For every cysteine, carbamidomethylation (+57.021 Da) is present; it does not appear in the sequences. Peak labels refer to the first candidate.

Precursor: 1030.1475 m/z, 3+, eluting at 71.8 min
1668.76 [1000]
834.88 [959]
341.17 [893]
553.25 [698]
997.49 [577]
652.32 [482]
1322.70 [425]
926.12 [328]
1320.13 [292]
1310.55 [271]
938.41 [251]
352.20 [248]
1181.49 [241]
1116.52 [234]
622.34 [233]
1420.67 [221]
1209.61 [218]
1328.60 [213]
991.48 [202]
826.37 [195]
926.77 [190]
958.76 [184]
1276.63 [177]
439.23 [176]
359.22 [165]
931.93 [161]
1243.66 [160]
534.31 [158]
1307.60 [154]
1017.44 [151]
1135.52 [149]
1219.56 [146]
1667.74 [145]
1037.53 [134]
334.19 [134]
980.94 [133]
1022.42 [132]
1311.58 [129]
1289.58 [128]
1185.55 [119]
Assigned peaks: 341.17 = y2, 553.25 = y4, 652.32 = y5, 938.41 = y8, 1181.49 = y10, 1310.55 = y11, 1668.76 = y14, 834.88 = y14^2+, 1185.55 = y21^2+, 352.20 = b3, 439.23 = b4, 1022.42 = b9, 1135.52 = b10, 1307.60 = b12, 1420.67 = b13, 826.37 = y14-NH3^2+, 1320.13 = y24-H3PO4^2+, 334.19 = b3-H2O, 534.31 = b5-H2O, 1037.53 = b10-H3PO4, 1209.61 = b12-H3PO4, 1289.58 = b12-H2O, 1322.70 = b13-H3PO4, 997.49 = precursor-H3PO4^3+, 359.22 = int PEK[+4.0251]
Suggested sequence: LTHSLS[+79.9663]TSDITAIPEK[+4.0251]ENEGNDVPDCR[+6.0201]
Probability correct: 0.85
Alternative assignments: LTHSLSTS[+79.9663]DITAIPEK[+4.0251]ENEGNDVPDCR[+6.0201] [0.05]
Positional isomers that this scan does not fully resolve.
PTMs: phosphorylation on S6, a SILAC label on K16 and a heavy SILAC label on R27
Calculated mass: 3087.4101 Da
Error: +3.4 ppm
From protein: Protein Mdm4 (MDM4, O15151)
Location: 337-363
Precursor neutral mass: 3087.421 Da
Order not fixed by the main ion series: L1-H3, L5-S6, T7-D9, T11-A12, P14-K16, N18-E19, G20-D22, P24-D25, C26-R27

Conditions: Organism(s): Homo sapiens. The sample: strain: Jurkat (CD22BBz CAR clone) co-incubated with NALM6; material: cells; time: 15 min co-incubation; extract: phosphopeptides (TiO2 and Fe-NTA enrichment); fraction: high pH fraction 6. Digestion was done with trypsin. The spectra come from Q Exactive HF-X, and fragmentation was by HCD.